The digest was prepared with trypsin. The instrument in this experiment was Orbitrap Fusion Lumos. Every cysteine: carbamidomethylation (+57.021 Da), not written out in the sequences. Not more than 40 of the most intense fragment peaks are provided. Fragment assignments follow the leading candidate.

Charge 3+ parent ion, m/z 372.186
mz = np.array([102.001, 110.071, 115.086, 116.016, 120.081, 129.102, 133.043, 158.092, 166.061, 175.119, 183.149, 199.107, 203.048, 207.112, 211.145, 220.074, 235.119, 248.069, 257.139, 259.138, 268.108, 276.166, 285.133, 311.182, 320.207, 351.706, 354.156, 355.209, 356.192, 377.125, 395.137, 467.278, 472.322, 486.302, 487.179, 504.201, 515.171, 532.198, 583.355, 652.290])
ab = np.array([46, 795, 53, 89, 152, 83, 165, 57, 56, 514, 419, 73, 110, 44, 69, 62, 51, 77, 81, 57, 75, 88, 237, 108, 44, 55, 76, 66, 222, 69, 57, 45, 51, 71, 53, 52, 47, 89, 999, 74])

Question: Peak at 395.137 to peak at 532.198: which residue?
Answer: For a gap of 137.061, the match is histidine (H), with residue mass 137.059.

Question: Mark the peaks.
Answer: 175.119 y1+, 276.166 y2+, 486.302 y4+, 583.355 y5+, 248.069 b2+, 395.137 b3+, 532.198 b4+, 158.092 y1-NH3+, 259.138 y2-NH3+, 355.209 y3-H2O+, 356.192 y3-NH3+, 351.706 y6-H2O++, 377.125 b3-H2O+, 133.043 a1+, 220.074 a2+, 504.201 a4+, 183.149 internal PI-CO, 199.107 internal PT, 211.145 internal PI, 235.119 internal HP, 257.139 internal FH-CO, 285.133 internal FH, 110.071 immonium H, 120.081 immonium F

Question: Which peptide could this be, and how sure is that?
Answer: CSFHPIPTR
Match probability: 99%

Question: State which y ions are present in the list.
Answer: y1, y2, y4 and y5.

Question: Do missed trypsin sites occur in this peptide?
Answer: It has none.

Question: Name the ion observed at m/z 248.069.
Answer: The ion at m/z 248.069 is b2+, corresponding to the first 2 residues (CS), charge 1+.